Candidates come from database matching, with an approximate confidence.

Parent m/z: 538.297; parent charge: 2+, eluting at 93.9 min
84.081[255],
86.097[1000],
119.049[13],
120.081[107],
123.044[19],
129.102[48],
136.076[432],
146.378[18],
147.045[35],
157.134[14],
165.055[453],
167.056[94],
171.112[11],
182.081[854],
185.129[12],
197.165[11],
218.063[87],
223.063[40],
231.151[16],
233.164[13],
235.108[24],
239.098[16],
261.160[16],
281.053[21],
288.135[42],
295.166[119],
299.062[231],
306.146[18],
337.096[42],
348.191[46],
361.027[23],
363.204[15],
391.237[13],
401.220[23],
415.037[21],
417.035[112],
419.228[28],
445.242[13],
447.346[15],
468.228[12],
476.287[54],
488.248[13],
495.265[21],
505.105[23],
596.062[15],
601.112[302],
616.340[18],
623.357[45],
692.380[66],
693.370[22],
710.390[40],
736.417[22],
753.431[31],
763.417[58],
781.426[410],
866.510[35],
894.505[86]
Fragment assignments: 182.081 (y1 +Y); 295.166 (y2 +L); 363.204 (b3 +KSF); 476.287 (b4 +L); 623.357 (b5 +F); 710.390 (b6 +S); 781.426 (b7 +A); 894.505 (b8 +L); 348.191 (y3-H2O); 692.380 (b6-H2O); 763.417 (b7-H2O); 753.431 (a7); 866.510 (a8); 157.134 (AL-CO internal); 185.129 (AL internal); 233.164 (FL-CO internal); 235.108 (SF internal); 261.160 (FL internal); 288.135 (FSA-H2O internal); 306.146 (FSA internal); 419.228 (LFSA internal); 495.265 (SFLF internal); 84.081 (immonium K-NH3); 86.097 (immonium L/I); 120.081 (immonium F); 136.076 (immonium Y)
Putative peptide: KSFLFSALY 99%
Elemental formula: C54H78N10O13
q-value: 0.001
Protein match: Very long chain fatty acid elongase 6 (ELOVL6, Q9H5J4)
Position in protein: 32-40
Order not shown by the fragments: K1-F3

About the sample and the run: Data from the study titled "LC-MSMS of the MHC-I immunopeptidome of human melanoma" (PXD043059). The sample is from Homo sapiens. Experimental condition: extract: MHC class I immunoprecipitated peptides. Enzyme field: none; sample not digested. Instrument used: orbitrap.